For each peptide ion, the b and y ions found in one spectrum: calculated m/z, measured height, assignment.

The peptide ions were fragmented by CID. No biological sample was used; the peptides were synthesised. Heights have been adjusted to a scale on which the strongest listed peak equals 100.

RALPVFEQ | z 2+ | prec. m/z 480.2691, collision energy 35
(219.645 4) <b4++>,
(228.146 6) <b2+>,
(269.179 6) <b5++>,
(276.119 19) <y2+>,
(341.230 100) <b3+>,
(342.713 25) <b6++>,
(407.235 7) <b7++>,
(423.187 17) <y3+>,
(438.282 4) <b4+>,
(522.256 1) <y4+>,
(537.351 73) <b5+>,
(619.309 70) <y5+>,
(732.393 15) <y6+>

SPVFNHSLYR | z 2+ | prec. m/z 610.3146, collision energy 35
(175.119 2) <y1+>,
(185.092 3) <b2+>,
(284.160 17) <b3+>,
(338.182 17) <y2+>,
(395.204 7) <y6++>,
(431.229 12) <b4+>,
(451.266 19) <y3+>,
(468.738 59) <y7++>,
(518.272 69) <y8++>,
(523.259 2) <b9++>,
(538.298 44) <y4+>,
(545.272 12) <b5+>,
(566.799 61) <y9++>,
(675.357 53) <y5+>,
(682.331 12) <b6+>,
(769.363 5) <b7+>,
(789.400 69) <y6+>,
(882.447 7) <b8+>,
(936.469 100) <y7+>,
(1035.537 19) <y8+>,
(1045.510 10) <b9+>

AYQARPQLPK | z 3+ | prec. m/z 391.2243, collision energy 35
(235.108 11) <b2+>,
(295.656 3) <b5++>,
(363.166 3) <b3+>,
(369.735 2) <y6++>,
(405.253 24) <y7++>,
(469.283 100) <y8++>,
(550.814 7) <y9++>,
(582.361 2) <y5+>

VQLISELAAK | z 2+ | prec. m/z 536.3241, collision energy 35
(218.150 2) <y2+>,
(228.134 37) <b2+>,
(289.187 2) <y3+>,
(341.218 21) <b3+>,
(402.271 2) <y4+>,
(454.302 10) <b4+>,
(486.790 5) <y9++>,
(531.314 1) <y5+>,
(618.346 26) <y6+>,
(731.430 39) <y7+>,
(783.461 1) <b7+>,
(844.514 100) <y8+>,
(854.498 3) <b8+>,
(925.535 2) <b9+>

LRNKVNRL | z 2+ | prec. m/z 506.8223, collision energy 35
(270.192 1) <b2+>,
(288.203 2) <y2+>,
(402.246 2) <y3+>,
(441.275 34) <b7++>,
(450.280 100) <y7++>,
(501.314 2) <y4+>,
(611.399 1) <b5+>,
(629.409 3) <y5+>,
(725.442 2) <b6+>,
(743.452 7) <y6+>

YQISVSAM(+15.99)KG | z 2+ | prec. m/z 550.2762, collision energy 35
(204.134 2) <y2+>,
(292.129 78) <b2+>,
(351.170 2) <y3+>,
(404.715 1) <y8++>,
(405.213 24) <b3+>,
(422.207 7) <y4+>,
(468.745 2) <y9++>,
(492.245 5) <b4+>,
(509.239 35) <y5+>,
(512.760 7) <b9++>,
(591.314 7) <b5+>,
(608.307 14) <y6+>,
(678.346 2) <b6+>,
(695.339 67) <y7+>,
(808.423 100) <y8+>,
(896.418 3) <b8+>,
(936.482 1) <y9+>

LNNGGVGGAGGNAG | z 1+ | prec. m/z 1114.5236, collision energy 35
(375.162 2) <y5+>,
(399.199 4) <b4+>,
(446.199 1) <y6+>,
(456.220 2) <b5+>,
(503.221 11) <y7+>,
(555.289 2) <b6+>,
(560.242 79) <y8+>,
(612.310 4) <b7+>,
(659.311 20) <y9+>,
(669.331 2) <b8+>,
(716.332 15) <y10+>,
(740.369 17) <b9+>,
(773.354 41) <y11+>,
(797.390 3) <b10+>,
(854.411 11) <b11+>,
(887.397 56) <y12+>,
(968.454 55) <b12+>,
(1001.440 7) <y13+>,
(1039.492 100) <b13+>

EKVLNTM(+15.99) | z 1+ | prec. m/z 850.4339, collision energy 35
(258.145 5) <b2+>,
(267.101 17) <y2+>,
(357.213 8) <b3+>,
(381.144 38) <y3+>,
(470.297 51) <b4+>,
(494.228 75) <y4+>,
(584.340 50) <b5+>,
(593.296 64) <y5+>,
(685.388 100) <b6+>,
(721.391 13) <y6+>

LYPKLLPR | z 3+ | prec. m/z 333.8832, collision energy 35
(249.674 3) <y4++>,
(272.172 4) <y2+>,
(277.155 16) <b2+>,
(362.247 100) <y6++>,
(364.739 2) <b6++>,
(443.779 8) <y7++>,
(498.340 3) <y4+>